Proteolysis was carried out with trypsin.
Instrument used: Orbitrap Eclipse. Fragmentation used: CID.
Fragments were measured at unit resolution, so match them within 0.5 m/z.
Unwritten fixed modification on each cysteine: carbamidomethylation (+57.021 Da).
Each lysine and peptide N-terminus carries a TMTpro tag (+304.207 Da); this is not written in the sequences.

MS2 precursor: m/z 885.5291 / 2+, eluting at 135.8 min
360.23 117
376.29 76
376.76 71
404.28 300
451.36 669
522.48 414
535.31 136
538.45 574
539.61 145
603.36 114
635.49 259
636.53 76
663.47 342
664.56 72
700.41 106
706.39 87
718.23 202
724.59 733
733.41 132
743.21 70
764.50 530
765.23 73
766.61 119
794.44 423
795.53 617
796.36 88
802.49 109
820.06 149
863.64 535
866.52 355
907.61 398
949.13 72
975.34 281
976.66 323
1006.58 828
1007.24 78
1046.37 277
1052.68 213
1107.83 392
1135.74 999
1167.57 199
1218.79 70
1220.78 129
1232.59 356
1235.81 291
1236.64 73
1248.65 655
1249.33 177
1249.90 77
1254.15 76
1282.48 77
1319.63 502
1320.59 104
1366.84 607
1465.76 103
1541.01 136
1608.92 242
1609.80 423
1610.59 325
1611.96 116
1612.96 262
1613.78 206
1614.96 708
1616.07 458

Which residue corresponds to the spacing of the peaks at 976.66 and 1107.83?
The match is methionine (M): gap 131.17, residue mass 131.04.

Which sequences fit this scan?
VMQMLVELAK, very high

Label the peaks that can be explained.
y1 at 451.36, y2 at 522.48, y3 at 635.49, y4 at 764.50, y5 at 863.64, y6 at 976.66, y7 at 1107.83, y8 at 1235.81, y9 at 1366.84, b1 at 404.28, b2 at 535.31, b3 at 663.47, b4 at 794.44, b5 at 907.61, b6 at 1006.58, b7 at 1135.74, b8 at 1248.65, y8-NH3 at 1218.79, a1 at 376.29, a4 at 766.61, a8 at 1220.78, y3 13C at 636.53, b3 13C at 664.56, y8 13C at 1236.64

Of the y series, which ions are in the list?
y1, y2, y3, y4, y5, y6, y7, y8 and y9.

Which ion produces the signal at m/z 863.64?
m/z 863.64 is due to y5, that is, the last 5 residues (VELAK), charge 1+.

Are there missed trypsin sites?
None present.